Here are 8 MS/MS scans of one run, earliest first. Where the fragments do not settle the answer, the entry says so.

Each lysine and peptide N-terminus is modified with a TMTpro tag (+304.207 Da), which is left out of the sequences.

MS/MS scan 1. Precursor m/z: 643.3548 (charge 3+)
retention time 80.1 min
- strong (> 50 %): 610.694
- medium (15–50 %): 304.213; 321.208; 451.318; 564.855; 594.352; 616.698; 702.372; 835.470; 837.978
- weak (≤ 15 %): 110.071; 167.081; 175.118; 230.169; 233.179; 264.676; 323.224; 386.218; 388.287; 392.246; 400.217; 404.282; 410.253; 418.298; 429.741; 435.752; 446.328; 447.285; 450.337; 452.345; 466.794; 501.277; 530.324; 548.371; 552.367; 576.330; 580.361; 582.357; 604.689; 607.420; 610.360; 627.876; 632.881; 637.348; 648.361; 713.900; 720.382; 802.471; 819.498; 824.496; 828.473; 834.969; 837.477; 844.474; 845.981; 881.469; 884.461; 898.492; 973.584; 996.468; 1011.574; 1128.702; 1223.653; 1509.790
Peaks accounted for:
175.118  y1
304.213  y2++
404.282  b1
410.253  y4++
466.794  y5++
564.855  y7++
576.330  b3
607.420  y2
610.694  p-H3PO4+++
627.876  y9-H3PO4++
637.348  p-H2O+++
702.372  b5-H3PO4
713.900  y11-H3PO4++
802.471  y4-NH3
819.498  y4
898.492  b7-H3PO4
996.468  b7
1011.574  b8-H3PO4
1128.702  y7
1223.653  b10-H3PO4
Peptide: VGDGS(+79.97)PVLPDKR [99%]
Modified residues: phosphorylation on S5
Mass error: +0.0 ppm
Measured neutral mass: 1927.043 Da

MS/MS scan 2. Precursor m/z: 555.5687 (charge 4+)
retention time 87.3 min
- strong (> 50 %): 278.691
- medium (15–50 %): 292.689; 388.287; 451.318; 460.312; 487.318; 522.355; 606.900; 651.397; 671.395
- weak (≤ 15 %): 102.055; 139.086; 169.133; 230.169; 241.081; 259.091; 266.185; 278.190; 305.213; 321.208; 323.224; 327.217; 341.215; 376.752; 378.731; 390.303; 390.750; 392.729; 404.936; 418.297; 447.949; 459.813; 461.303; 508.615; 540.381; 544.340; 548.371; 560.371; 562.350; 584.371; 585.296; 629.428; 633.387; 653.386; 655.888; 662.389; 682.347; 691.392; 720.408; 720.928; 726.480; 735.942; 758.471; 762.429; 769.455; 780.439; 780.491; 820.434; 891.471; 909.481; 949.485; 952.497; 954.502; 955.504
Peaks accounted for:
102.055  imm(E)
305.213  intact tag
390.303  a1
418.297  b1
451.318  y1
487.318  b2-H3PO4
522.355  y2
584.371  b3-H3PO4
585.296  b2
606.900  b6-H3PO4++
629.428  PVK internal
633.387  y3-H2O
651.397  y3
655.888  b6++
662.389  y6-H2O++
671.395  y6++
682.347  b3
691.392  KEE internal
720.408  b7++
720.928  y7++
726.480  PPVK internal
735.942  b8-H3PO4++
758.471  PVKE internal
762.429  y4-H2O
769.455  y8++
780.439  y4
780.491  b5-H3PO4
820.434  KEEE internal
891.471  y5-H2O
909.481  y5
Peptide: IS(+79.97)PPVKEEEAK [99%]
Modified residues: phosphorylation on S2
Mass error: +1.1 ppm
Measured neutral mass: 2218.246 Da

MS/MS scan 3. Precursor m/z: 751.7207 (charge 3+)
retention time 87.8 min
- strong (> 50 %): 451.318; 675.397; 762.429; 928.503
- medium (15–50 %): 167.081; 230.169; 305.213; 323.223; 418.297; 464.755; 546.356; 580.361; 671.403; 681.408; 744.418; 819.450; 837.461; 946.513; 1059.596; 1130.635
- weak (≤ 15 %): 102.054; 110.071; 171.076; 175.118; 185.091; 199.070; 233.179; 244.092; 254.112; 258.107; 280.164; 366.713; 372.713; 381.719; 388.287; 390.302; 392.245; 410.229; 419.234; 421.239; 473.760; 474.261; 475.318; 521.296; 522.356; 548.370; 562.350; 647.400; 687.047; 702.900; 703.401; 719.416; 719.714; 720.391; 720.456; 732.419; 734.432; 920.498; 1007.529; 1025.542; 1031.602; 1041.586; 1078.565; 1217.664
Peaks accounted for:
102.054  imm(E)
167.081  SP-H2O internal
185.091  SP internal
258.107  GAE internal
305.213  intact tag
390.302  a1
418.297  b1
419.234  y5-H3PO4++
451.318  y1
475.318  b2
546.356  b3
562.350  y2-H2O
580.361  y2
647.400  a4
675.397  b4
681.408  y3
734.432  a5
744.418  b5-H2O
762.429  b5
837.461  y5-H3PO4
928.503  b7-H2O
946.513  b7
1025.542  y7-H3PO4
1031.602  a8
1041.586  b8-H2O
1059.596  b8
1130.635  b9
1217.664  b10
Peptide: LGAESPSIASTSS(+79.97)TEK [65%]; or LGAESPSIASTS(+79.97)STEK [35%]
The fragments leave the site open.
Measured neutral mass: 2252.140 Da

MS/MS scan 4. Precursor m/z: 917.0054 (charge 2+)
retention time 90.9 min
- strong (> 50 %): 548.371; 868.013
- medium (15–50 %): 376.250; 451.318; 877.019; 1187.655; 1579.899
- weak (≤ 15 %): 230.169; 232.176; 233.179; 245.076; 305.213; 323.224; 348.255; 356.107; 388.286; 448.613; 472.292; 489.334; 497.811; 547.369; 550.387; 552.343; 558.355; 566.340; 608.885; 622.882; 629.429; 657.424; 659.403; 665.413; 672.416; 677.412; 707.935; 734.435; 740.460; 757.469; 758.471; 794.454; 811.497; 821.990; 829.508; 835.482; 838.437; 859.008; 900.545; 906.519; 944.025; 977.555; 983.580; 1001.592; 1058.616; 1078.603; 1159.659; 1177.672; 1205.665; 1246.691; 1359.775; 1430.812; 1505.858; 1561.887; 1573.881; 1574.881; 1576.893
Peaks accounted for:
305.213  intact tag
348.255  a1
376.250  b1
451.318  y1
489.334  b2
548.371  y2
558.355  b3-H3PO4
657.424  b4-H3PO4
659.403  y3-H2O
677.412  y3
734.435  y4
758.471  b5-H3PO4
829.508  b6-H3PO4
835.482  y5
838.437  b5-H2O
868.013  p-H3PO4++
900.545  b7-H3PO4
906.519  y6
977.555  y7
1001.592  b8-H3PO4
1058.616  b9-H3PO4
1078.603  y8
1159.659  y9-H2O
1177.672  y9
1187.655  b10-H3PO4
1246.691  y10-H3PO4
1359.775  y11-H3PO4
Peptide: ALS(+79.97)VTAATGEPK [99%]
Modified residues: phosphorylation on S3
Mass error: +1.1 ppm
Measured neutral mass: 1831.996 Da

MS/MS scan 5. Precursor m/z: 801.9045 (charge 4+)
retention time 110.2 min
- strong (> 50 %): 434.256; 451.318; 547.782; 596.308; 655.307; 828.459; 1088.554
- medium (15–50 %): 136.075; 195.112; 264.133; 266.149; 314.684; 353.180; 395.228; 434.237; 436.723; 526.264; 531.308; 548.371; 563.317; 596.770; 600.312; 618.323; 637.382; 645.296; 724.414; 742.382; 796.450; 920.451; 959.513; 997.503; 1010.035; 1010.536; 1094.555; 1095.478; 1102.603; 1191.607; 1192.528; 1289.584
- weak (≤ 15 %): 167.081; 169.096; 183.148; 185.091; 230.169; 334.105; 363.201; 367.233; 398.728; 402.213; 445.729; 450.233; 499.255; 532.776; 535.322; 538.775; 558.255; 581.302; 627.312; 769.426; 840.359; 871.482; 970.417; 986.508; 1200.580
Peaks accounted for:
136.075  imm(Y)
167.081  PS-H2O internal
169.096  PA internal
185.091  PS internal
195.112  PP internal
266.149  PPA internal
353.180  PAPS internal
363.201  PPPA internal
395.228  PSPL internal
434.237  PPAPA internal
434.256  b1
450.233  PAPSP internal
499.255  y10-H3PO4++
526.264  PPPAY internal
531.308  b2
547.782  y11-H3PO4++
558.255  PPAYE internal
563.317  PAPSPL internal
596.308  y12-H3PO4++
596.770  y11++
645.296  y12++
655.307  PPPAYE internal
742.382  y7-H3PO4
796.450  b5
840.359  y7
959.513  b6
997.503  y10-H3PO4
1010.035  y21-H3PO4++
1010.536  y21-H3PO4++ isotope
1088.554  b7
1094.555  y11-H3PO4
1095.478  y10
1191.607  y12-H3PO4
1192.528  y11
1289.584  y12
Peptide: EPPPAYEPPAPAPSPLPPPSAPSVQSS(+79.97)R [45%]; or EPPPAYEPPAPAPSPLPPPSAPS(+79.97)VQSSR [25%]; or EPPPAYEPPAPAPSPLPPPSAPSVQS(+79.97)SR [20%]
The fragments leave the site open.
Measured neutral mass: 3203.589 Da

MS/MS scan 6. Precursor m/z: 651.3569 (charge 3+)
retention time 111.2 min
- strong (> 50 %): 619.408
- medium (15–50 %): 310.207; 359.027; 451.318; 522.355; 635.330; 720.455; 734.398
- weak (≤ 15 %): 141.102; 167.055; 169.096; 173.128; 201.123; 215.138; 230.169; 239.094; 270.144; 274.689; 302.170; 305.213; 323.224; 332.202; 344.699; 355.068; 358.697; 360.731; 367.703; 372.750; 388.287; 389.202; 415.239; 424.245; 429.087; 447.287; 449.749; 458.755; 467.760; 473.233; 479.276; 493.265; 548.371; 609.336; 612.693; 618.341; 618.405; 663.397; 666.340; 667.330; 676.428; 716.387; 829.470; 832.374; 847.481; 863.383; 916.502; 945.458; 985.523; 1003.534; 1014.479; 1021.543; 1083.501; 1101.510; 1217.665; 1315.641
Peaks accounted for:
141.102  PA-CO internal
169.096  PA internal
173.128  LS-CO internal
201.123  LS internal
215.138  LT internal
270.144  TPA internal
302.170  SLT internal
305.213  intact tag
310.207  y3++
360.731  y4++
389.202  SSLT internal
451.318  y1
479.276  b2
522.355  y2
619.408  y3
635.330  b4-H3PO4
720.455  y4
734.398  b5-H3PO4
832.374  b5
847.481  b6-H3PO4
945.458  b6
1014.479  b7-H2O
1021.543  b8-H3PO4
1101.510  b8-H2O
1315.641  b10-H2O
Peptide: SSSS(+79.97)VLSSLTPAK [55%]; or SSS(+79.97)SVLSSLTPAK [45%]
The fragments leave the site open.
Measured neutral mass: 1951.049 Da

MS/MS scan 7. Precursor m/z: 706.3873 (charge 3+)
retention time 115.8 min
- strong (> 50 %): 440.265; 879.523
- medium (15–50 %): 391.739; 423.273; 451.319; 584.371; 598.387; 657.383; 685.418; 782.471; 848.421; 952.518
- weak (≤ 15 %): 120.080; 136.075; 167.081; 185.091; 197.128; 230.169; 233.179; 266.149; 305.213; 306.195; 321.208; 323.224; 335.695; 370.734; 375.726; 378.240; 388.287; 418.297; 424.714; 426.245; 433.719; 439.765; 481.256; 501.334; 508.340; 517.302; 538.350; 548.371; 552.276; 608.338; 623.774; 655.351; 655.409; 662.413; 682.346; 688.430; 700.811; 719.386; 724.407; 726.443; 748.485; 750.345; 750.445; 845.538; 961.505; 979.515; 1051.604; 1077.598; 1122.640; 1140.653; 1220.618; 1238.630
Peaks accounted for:
120.080  imm(F)
167.081  PS-H2O internal
185.091  PS internal
266.149  APP internal
305.213  intact tag
391.739  y4++
440.265  y5++
451.319  y1
501.334  b2
517.302  y7-H2O++
584.371  b3-H3PO4
598.387  y2
682.346  b3
685.418  y3
782.471  y4
848.421  b5-H2O
879.523  y5
961.505  b6-H2O
979.515  b6
1051.604  y7
1140.653  b9-H3PO4
1220.618  b9-H2O
1238.630  b9
Peptide: PVT(+79.97)PSLSTAPPSFK [99%]
Modified residues: phosphorylation on T3
Mass error: -3.1 ppm
Measured neutral mass: 2116.140 Da
Peptide ends: one end was not made by the enzyme

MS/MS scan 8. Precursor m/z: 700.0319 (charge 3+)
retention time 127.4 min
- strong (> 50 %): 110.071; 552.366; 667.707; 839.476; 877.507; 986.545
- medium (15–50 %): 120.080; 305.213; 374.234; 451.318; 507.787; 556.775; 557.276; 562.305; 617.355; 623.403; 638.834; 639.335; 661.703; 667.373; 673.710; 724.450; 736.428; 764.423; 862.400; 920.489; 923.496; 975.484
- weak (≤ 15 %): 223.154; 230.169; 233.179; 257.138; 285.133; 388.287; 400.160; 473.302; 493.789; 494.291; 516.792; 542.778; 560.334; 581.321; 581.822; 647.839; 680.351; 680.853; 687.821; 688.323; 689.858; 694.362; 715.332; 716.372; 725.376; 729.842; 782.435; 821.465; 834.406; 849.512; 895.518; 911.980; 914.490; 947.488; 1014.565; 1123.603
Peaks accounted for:
110.071  imm(H)
120.080  imm(F)
257.138  HF-CO internal
285.133  HF internal
305.213  intact tag
400.160  HFD internal
451.318  y1
473.302  b2-H3PO4
507.787  b7-H3PO4++
552.366  y2
556.775  b7++
557.276  b7++ isotope
560.334  b3-H3PO4
562.305  y7++
581.321  b8-H3PO4++
617.355  b4-H3PO4
623.403  y3
638.834  b9-H3PO4++
639.335  b9-H3PO4++ isotope
667.373  p-H3PO4+++
687.821  b9++
688.323  b9++ isotope
694.362  p-NH3+++
715.332  b4
724.450  y4
821.465  y5-H2O
834.406  a5
839.476  y5
862.400  b5
877.507  b6-H3PO4
947.488  a6
975.484  b6
986.545  y6
1014.565  b7-H3PO4
1123.603  y7
Peptide: S(+79.97)VSGFLHFDTATK [95%]
Modified residues: phosphorylation on S1
Mass error: -2.6 ppm
Measured neutral mass: 2097.074 Da

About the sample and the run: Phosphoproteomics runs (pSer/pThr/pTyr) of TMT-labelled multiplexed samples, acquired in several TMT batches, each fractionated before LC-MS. The sample: fraction: 1. Proteins were proteolysed with trypsin. Fragmentation method: HCD.